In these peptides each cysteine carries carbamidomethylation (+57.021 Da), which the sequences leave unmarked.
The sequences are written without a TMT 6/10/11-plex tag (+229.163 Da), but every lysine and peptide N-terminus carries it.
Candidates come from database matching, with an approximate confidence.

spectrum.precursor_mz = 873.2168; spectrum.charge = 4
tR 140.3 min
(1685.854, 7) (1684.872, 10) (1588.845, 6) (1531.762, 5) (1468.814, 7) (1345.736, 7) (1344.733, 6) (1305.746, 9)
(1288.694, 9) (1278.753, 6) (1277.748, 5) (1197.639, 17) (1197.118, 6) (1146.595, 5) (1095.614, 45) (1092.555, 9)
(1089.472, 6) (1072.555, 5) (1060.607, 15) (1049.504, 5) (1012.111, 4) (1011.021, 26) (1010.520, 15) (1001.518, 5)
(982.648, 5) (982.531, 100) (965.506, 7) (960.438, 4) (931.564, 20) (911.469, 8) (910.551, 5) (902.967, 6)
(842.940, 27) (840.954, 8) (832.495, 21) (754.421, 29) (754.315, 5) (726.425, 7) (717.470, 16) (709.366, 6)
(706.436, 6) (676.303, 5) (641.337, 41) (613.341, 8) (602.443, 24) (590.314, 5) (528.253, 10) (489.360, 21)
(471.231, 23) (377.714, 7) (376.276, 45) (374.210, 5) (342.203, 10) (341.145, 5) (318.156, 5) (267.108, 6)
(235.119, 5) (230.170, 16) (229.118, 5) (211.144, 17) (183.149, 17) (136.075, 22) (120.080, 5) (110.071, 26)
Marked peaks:
imm H: 110.071
imm F: 120.080
imm Y: 136.075
tag ion: 230.170
internal PQD: 341.145
internal ILD: 342.203
internal PLY: 374.210
y1: 376.276
y2: 489.360
y3: 602.443
internal PTHPQD: 676.303
internal PLYPTH: 709.366
y4: 717.470
internal PQDFHE: 754.315
y5: 832.495
y12²⁺: 842.940
y13²⁺: 911.469
y6: 931.564
y15-H2O²⁺: 1001.518
y15²⁺: 1010.520
y15²⁺ iso1: 1011.021
y7: 1060.607
y18²⁺: 1197.118
y9: 1344.733
y9 iso1: 1345.736
y12: 1684.872
Interpretation: QDGIILDLPLYPTHPQDFHEVDDLIK (0.90)
Mods: only the fixed ones
Theoretical neutral mass: 3488.8597 Da
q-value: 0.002
Organism: Felis catus
Termini: one end was not made by the enzyme
Residues whose order the peaks leave open: Q1-L8, P9-Y11, P12-T13, P15-D17, F18-H19

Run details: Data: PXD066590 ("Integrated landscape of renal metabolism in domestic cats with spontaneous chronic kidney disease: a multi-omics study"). The origin of the sample is Felis catus. The sample was digested using trypsin. Note that the instrument was Orbitrap Fusion Lumos.